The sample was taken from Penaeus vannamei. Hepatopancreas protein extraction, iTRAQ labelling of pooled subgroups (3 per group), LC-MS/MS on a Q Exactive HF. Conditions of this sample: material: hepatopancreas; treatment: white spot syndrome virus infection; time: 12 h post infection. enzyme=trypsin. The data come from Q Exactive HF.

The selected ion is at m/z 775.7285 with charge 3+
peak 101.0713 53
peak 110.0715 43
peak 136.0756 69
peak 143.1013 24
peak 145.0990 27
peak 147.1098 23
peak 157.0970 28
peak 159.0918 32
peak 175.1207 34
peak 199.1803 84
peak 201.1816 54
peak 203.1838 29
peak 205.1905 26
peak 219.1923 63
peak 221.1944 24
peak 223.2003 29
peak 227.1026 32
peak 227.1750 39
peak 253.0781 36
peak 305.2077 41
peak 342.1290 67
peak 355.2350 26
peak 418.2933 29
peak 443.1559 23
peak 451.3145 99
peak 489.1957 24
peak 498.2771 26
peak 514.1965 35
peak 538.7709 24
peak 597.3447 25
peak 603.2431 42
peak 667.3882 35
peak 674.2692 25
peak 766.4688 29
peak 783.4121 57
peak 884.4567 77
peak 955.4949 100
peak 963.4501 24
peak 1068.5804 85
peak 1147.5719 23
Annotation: y1 +R at 175.12 | y4 +HSV at 498.28 | y5 +V at 597.34 | y7 +GE at 783.41 | y8 +T at 884.46 | y9 +A at 955.49 | y10 +L at 1068.58 | b2 +IL at 227.18 | b3 +Q at 355.24 | a2 at 199.18 | int DEP at 342.13 | int PEDF at 489.20 | Q immonium at 101.07 | H immonium at 110.07
Best hit: ILQADEPEDFVLATGEVHSVR
Probability: 0.90
Alternative assignments: none found
Mods: none; Elemental formula: C102H161N27O35; Calculated mass: 2324.1648 Da; Mass error: -0.5 ppm; Bonds covered: 9 of 20; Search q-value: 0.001; Observed mass: 2324.164 Da